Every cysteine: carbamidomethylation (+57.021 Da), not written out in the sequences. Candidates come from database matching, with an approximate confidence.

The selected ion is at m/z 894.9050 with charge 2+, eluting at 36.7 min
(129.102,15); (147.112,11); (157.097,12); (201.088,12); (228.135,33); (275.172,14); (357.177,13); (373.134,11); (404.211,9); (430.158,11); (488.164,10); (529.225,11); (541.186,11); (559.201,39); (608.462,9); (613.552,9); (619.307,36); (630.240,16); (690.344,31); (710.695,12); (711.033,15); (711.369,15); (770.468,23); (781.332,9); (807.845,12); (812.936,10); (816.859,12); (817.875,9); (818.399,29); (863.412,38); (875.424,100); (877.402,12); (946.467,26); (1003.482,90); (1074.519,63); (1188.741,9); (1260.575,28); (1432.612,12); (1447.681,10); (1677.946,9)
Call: (carb)-LAEGDGEAGAGGAASQEQK - 0.99
PTMs: carbamylation on the N-terminus | Theoretical neutral mass: 1787.7922 Da | Error: +1.8 ppm | Intensity explained: 69% | Bonds covered: 14 of 18 | Organism: Homo sapiens
Peak annotations:
  147.11 y1 +K
  275.17 y2 +Q
  404.21 y3 +E
  619.31 y5 +SQ
  690.34 y6 +A
  818.40 y8 +GA
  875.42 y9 +G
  946.47 y10 +A
  1003.48 y11 +G
  1074.52 y12 +A
  1260.58 y14 +GE
  1432.61 y16 +GD
  781.33 y17²⁺ +E
  816.86 y18²⁺ +A
  157.10 b1 +(carb)-L
  228.14 b2 +A
  357.18 b3 +E
  529.23 b5 +GD
  807.85 y18-H2O²⁺
  129.10 a1
  201.09 AE internal
  373.13 AEGD internal

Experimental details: The origin of the sample is Homo sapiens. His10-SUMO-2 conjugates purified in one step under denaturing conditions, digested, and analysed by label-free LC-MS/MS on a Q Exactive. The sample: strain: U2OS; treatment: untreated; time: 0 h; extract: His10-SUMO-2 conjugate purification (denaturing). Digested with trypsin. Tandem mass spectra were obtained by HCD.